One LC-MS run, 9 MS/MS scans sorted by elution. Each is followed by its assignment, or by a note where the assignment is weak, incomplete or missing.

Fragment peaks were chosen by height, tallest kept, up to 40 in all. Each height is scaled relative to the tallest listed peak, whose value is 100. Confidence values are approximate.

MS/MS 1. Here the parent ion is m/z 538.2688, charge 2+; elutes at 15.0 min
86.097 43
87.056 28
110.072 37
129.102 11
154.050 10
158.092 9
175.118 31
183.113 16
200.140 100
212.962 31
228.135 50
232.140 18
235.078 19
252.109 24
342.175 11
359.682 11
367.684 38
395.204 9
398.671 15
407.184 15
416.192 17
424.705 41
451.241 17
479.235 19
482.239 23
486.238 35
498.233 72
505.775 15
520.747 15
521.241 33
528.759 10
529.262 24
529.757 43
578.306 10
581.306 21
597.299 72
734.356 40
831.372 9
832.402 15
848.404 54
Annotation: no ion series assigned
First choice: no reliable match

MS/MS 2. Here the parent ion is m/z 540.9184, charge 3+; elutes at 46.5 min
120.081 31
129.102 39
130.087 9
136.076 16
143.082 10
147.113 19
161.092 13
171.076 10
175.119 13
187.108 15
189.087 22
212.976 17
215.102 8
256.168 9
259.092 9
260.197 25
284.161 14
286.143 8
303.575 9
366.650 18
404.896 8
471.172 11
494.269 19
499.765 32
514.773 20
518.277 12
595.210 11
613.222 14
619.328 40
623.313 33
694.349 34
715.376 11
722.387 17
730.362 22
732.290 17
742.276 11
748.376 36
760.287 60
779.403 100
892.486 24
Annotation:
ion	m/z
imm(F)	120.081
y1-18	129.102
y1-17	130.087
y1	147.113
a2	189.087
y2	260.197
y4	518.277
b6-18	595.210
b6	613.222
y5	619.328
y6-18	730.362
a7	732.290
b7-18	742.276
y6	748.376
b7	760.287
First choice: DTDHSGFIETEELK (99%)
Molecular formula: C69H105N17O28
From protein: Calbindin (CALB1, P04467)
Residues: 111-124

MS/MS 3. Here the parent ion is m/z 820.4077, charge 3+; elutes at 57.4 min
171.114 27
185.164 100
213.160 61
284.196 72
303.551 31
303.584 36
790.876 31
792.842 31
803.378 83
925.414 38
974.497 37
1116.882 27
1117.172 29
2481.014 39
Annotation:
ion	m/z
a2	185.164
b2	213.160
b3	284.196
y14^2	803.378
y16^2	925.414
y8	974.497
First choice: VIAINVEDPDAANYN(deam)DINDVKR (30%) or VIAINVEDPDAANYNDIN(deam)DVKR (25%)
The doubt is over which residue is modified.

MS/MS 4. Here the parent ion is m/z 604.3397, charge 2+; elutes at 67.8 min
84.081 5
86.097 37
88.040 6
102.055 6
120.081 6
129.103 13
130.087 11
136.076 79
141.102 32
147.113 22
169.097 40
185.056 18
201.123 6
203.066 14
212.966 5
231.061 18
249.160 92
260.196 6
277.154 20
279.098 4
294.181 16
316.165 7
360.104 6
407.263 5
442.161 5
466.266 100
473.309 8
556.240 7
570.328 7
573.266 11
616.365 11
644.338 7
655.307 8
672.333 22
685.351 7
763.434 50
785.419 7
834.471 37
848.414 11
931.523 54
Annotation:
ion	m/z
imm(K-17)	84.081
imm(L/I)	86.097
imm(F)	120.081
y1-18	129.103
y1-17	130.087
imm(Y)	136.076
int. PA-28	141.102
y1	147.113
int. PA	169.097
a2	249.160
y2	260.196
b2	277.154
int. PAF	316.165
y8^2	466.266
y4	473.309
int. PAFE(me)N	573.266
y5	616.365
int. PAFE(me)NV	672.333
y6	763.434
y7	834.471
y8	931.523
First choice: YLPAFE(me)NVLK (90%)
Molecular formula: C59H90N12O15

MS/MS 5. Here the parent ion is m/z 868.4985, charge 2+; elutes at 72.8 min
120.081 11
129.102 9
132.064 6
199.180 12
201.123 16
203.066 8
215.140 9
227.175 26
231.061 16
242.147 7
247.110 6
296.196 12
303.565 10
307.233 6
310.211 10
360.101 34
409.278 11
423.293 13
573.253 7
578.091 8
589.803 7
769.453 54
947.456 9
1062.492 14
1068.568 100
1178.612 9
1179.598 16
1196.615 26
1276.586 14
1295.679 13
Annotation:
ion	m/z
a2	199.180
int. TV	201.123
int. SD	203.066
int. LT	215.140
b2	227.175
b4-18	423.293
y11-18^2	589.803
y7	769.453
y10	1068.568
y11-18	1178.612
y11-17	1179.598
y11	1196.615
y12	1295.679
First choice: LLLTVQPSDPLSSPLR (90%)
Molecular formula: C78H134N20O24
From protein: Cadherin-16 (CDH16, Q5E9G7)
Residues: 582-597

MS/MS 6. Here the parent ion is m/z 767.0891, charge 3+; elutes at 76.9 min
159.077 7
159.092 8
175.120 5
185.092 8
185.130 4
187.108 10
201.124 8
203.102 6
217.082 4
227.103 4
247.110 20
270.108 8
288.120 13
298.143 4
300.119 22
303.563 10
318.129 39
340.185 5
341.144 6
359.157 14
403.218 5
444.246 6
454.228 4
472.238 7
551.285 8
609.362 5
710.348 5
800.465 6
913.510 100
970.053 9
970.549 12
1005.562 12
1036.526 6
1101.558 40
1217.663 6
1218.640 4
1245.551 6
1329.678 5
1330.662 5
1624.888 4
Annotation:
ion	m/z
b2	159.077
y1	175.120
int. TT-18	185.092
int. AL	185.130
int. VT	201.124
int. TT	203.102
int. SE	217.082
int. PE	227.103
b3-18	270.108
b3	288.120
int. LPE	340.185
b4-18	341.144
b4	359.157
y7-18^2	403.218
a5	444.246
b5-18	454.228
b5	472.238
b6-18	551.285
int. PVTPIT	609.362
y6	710.348
y14^2	800.465
y16^2	913.510
y17^2	970.053
y17^2 isotope	970.549
y18^2	1005.562
y11	1217.663
First choice: ASEALPELLRPVTPITTFEGR picked at isotope +2 (90%)
Molecular formula: C103H169N27O32
From protein: STE20-related kinase adapter protein alpha (STRADA, Q5E9J9)
Residues: 328-348

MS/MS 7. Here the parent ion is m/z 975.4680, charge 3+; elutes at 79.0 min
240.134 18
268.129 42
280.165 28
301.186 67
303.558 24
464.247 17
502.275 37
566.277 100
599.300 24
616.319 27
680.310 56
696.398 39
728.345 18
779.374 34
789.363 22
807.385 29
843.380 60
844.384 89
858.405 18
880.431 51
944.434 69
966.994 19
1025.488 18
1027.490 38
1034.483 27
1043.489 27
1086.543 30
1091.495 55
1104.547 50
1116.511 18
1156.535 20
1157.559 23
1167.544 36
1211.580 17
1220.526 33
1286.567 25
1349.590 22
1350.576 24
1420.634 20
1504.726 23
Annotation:
ion	m/z
b2-18	240.134
y4-64	502.275
y4	566.277
int. PSTIAE	599.300
y5-64	616.319
y5	680.310
b7-18	789.363
b7	807.385
y6	843.380
y6 isotope	844.384
y7-64	880.431
y7	944.434
y8-64	1027.490
b10-18	1086.543
y8	1091.495
b10	1104.547
y9-64	1156.535
y9	1220.526
y10	1349.590
y11	1420.634
First choice: EKYSIGEPTVPSTIAEEFTYNPFM(ox)R picked at isotope +2 (85%)
Molecular formula: C132H196N30O43S
From protein: Hydroxyacylglutathione hydrolase, mitochondrial (HAGH, Q3B7M2)
Residues: 250-274

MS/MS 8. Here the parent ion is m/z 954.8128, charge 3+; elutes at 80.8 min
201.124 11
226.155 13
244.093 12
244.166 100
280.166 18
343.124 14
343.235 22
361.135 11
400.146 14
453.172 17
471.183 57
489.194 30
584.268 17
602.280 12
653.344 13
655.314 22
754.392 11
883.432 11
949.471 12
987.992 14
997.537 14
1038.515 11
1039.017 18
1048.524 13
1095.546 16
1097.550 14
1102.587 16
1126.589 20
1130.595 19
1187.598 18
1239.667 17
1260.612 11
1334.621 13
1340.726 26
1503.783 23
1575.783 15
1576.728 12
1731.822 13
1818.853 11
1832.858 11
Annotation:
ion	m/z
y2-18	226.155
int. DGA	244.093
y2	244.166
b4-18	343.124
y3	343.235
b4	361.135
b5-18	400.146
b6-18	471.183
b6	489.194
b7-18	584.268
b7	602.280
b8-18	655.314
y17^2	987.992
y8	997.537
y18^2	1038.515
y18^2 isotope	1039.017
y9	1126.589
y10	1239.667
y11	1340.726
y12	1503.783
First choice: SGTDGAIALTGVDEAYTLEEFQHLVPK picked at isotope +1 (90%)
Molecular formula: C127H197N31O44
From protein: Xaa-Pro aminopeptidase 3 (XPNPEP3, A0AAA9SIA3)
Residues: 168-194

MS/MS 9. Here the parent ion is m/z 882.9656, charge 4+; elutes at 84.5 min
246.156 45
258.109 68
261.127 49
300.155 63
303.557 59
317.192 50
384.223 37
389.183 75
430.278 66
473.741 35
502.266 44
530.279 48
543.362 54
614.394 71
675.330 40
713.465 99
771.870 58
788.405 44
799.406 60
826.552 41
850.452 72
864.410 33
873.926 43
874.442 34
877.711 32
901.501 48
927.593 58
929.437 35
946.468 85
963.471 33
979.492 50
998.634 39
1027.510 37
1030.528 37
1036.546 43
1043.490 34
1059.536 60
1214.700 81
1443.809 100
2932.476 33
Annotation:
ion	m/z
y2	246.156
int. AGE	258.109
b2	261.127
y3	317.192
b3	389.183
y4	430.278
b4	502.266
y5	543.362
y6	614.394
y7	713.465
b7	799.406
y8	826.552
y9	927.593
b8-17	929.437
b8	946.468
y10	998.634
b9	1059.536
y12	1214.700
y15	1443.809
First choice: M(ox)LQLPEAFLAGEAGEGGGVIQGTASEATLVALLAAR picked at isotope +1 (85%)
Molecular formula: C154H255N41O51S
From protein: Aromatic-L-amino-acid decarboxylase (DDC, P27718)
Residues: 125-160

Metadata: The sample comes from Bos taurus. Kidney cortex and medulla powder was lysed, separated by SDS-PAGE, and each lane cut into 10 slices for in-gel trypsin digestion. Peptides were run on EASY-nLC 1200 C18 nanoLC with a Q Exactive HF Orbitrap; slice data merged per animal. Sample conditions: strain: German Holstein; material: kidney cortex and medulla; medium: total mixed ration, 15% crude protein. Proteolysis: trypsin. Spectra from Q Exactive HF.